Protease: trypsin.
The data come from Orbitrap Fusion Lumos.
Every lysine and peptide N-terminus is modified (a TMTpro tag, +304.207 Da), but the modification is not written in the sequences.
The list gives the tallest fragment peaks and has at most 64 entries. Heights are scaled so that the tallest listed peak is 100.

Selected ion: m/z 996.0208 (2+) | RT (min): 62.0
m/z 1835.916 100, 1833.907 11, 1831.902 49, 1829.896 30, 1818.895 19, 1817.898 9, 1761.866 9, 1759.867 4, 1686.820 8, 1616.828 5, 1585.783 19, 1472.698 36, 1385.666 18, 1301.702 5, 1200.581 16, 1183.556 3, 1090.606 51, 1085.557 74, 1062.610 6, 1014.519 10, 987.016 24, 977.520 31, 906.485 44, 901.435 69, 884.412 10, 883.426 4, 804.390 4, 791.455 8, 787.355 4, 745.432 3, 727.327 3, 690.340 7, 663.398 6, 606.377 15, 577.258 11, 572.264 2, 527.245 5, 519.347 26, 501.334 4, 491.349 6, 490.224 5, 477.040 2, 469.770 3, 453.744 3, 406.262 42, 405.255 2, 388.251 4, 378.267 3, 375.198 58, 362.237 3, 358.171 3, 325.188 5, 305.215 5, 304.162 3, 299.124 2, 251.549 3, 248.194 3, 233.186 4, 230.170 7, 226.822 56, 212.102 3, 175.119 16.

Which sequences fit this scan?
TISGQDALPNISDAER
Reliability: very strong

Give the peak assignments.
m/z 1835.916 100 [unknown], 1833.907 11 [unknown], 1831.902 49 [unknown], 1829.896 30 [unknown], 1818.895 19 [unknown], 1817.898 9 [unknown], 1761.866 9 [unknown], 1759.867 4 [unknown], 1686.820 8 [unknown], 1616.828 5 [b13], 1585.783 19 [y15], 1472.698 36 [y14], 1385.666 18 [y13], 1301.702 5 [b10], 1200.581 16 [y11], 1183.556 3 [y11-17], 1090.606 51 [b8], 1085.557 74 [y10], 1062.610 6 [a8], 1014.519 10 [y9], 987.016 24 [precursor-18^2], 977.520 31 [b7], 906.485 44 [b6], 901.435 69 [y8], 884.412 10 [y8-17], 883.426 4 [y8-18], 804.390 4 [y7], 791.455 8 [b5], 787.355 4 [y7-17], 745.432 3 [unknown], 727.327 3 [unknown], 690.340 7 [y6], 663.398 6 [b4], 606.377 15 [b3], 577.258 11 [y5], 572.264 2 [unknown], 527.245 5 [int(PNISD)], 519.347 26 [b2], 501.334 4 [b2-18], 491.349 6 [a2], 490.224 5 [y4], 477.040 2 [unknown], 469.770 3 [unknown], 453.744 3 [unknown], 406.262 42 [b1], 405.255 2 [unknown], 388.251 4 [unknown], 378.267 3 [a1], 375.198 58 [y3], 362.237 3 [unknown], 358.171 3 [y3-17], 325.188 5 [int(LPN)], 305.215 5 [cleaved tag], 304.162 3 [y2], 299.124 2 [unknown], 251.549 3 [unknown], 248.194 3 [unknown], 233.186 4 [unknown], 230.170 7 [unknown], 226.822 56 [unknown], 212.102 3 [int(PN)], 175.119 16 [y1].

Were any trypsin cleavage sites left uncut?
No missed sites.